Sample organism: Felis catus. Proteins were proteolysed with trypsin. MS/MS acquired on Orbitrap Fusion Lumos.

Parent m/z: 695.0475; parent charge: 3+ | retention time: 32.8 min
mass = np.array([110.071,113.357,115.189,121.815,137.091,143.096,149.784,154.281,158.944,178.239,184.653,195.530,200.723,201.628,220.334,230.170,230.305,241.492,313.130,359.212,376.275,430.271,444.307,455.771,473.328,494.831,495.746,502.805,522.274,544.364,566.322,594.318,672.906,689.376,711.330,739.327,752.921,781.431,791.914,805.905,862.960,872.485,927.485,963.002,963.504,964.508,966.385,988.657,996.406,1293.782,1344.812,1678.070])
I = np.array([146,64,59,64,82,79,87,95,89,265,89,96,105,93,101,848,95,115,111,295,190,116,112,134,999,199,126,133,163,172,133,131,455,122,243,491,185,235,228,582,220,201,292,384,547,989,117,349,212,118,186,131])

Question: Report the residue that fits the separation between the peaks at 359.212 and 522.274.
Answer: The spacing of 163.062 matches tyrosine (Y), whose residue mass is 163.063.

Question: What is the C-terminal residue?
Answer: K, that is, lysine.

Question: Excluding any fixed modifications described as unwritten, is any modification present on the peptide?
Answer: Yes, modified as follows: a TMT 6/10/11-plex tag on the N-terminus, carbamidomethylation on C4, carbamidomethylation on C6, a TMT 6/10/11-plex tag on K10 and a TMT 6/10/11-plex tag on K12.

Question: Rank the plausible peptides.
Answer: (+229.16)-EYGC(+57.02)PC(+57.02)VTGK(+229.16)PK(+229.16)
How sure: firm

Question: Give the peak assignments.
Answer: 376.275 = y1, 473.328 = y2, 444.307 = y4 2+, 988.657 = y5, 494.831 = y5 2+, 544.364 = y6 2+, 1344.812 = y8, 672.906 = y8 2+, 752.921 = y9 2+, 781.431 = y10 2+, 862.960 = y11 2+, 359.212 = b1, 522.274 = b2, 739.327 = b4, 996.406 = b6, 805.905 = b10 2+, 711.330 = a4, 689.376 = precursor-NH3 3+, 872.485 = int. PC(+57.02)VTGK(+229.16), 230.170 = cleaved tag

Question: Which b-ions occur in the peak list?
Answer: b1, b2, b4, b6 and b10.

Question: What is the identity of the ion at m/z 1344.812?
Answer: The ion observed at m/z 1344.812 is y8. It represents the last 8 residues (PCVTGKPK), charge 1+.